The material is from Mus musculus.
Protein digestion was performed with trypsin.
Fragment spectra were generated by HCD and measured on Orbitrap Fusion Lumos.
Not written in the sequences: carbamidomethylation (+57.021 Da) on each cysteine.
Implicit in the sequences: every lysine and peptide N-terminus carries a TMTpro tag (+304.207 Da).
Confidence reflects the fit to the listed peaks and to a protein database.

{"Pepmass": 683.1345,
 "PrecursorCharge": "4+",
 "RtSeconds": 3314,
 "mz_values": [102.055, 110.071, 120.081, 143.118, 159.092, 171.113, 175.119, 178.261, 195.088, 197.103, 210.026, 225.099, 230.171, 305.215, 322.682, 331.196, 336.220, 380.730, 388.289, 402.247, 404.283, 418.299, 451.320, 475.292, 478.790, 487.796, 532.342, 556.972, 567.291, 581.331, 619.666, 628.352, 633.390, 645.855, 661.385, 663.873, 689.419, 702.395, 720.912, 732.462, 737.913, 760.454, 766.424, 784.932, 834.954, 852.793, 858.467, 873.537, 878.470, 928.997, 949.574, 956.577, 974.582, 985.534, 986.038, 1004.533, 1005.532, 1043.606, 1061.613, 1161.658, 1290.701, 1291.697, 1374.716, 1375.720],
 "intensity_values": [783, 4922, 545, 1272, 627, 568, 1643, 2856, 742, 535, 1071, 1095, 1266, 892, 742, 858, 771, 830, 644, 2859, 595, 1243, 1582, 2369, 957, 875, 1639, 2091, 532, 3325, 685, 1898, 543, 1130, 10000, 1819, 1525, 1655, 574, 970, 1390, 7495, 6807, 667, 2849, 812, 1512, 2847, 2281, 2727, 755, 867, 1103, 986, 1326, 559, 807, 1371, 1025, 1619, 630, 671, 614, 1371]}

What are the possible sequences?
LNEVITSHGAIEPDKDNIR
Reliability: 0.99
Alternatives: none

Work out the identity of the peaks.
175.119: y1; 402.247: y3; 949.574: y5; 475.292: y5++; 1161.658: y7; 581.331: y7++; 1290.701: y8; 645.855: y8++; 702.395: y9++; 737.913: y10++; 766.424: y11++; 834.954: y12++; 556.972: y12+++; 878.470: y13++; 928.997: y14++; 619.666: y14+++; 985.534: y15++; 418.299: b1; 532.342: b2; 661.385: b3; 760.454: b4; 873.537: b5; 974.582: b6; 1061.613: b7; 628.352: b9++; 663.873: b10++; 784.932: b12++; 956.577: b6-H2O; 1043.606: b7-H2O; 633.390: a3; 732.462: a4; 195.088: internal HG; 197.103: internal SH-CO; 225.099: internal SH; 102.055: E immonium; 110.071: H immonium; 305.215: cleaved tag; 986.038: y15++ iso1; 1291.697: y8 iso1

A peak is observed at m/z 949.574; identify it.
The ion at m/z 949.574 is y5, corresponding to the last 5 residues (KDNIR), charge 1+.

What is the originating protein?
Glycylpeptide N-tetradecanoyltransferase 2 (Nmt2, O70311), residues 161 to 179.

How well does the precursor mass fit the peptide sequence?
Theoretical m/z = 683.1324, thus error = +3.1 ppm.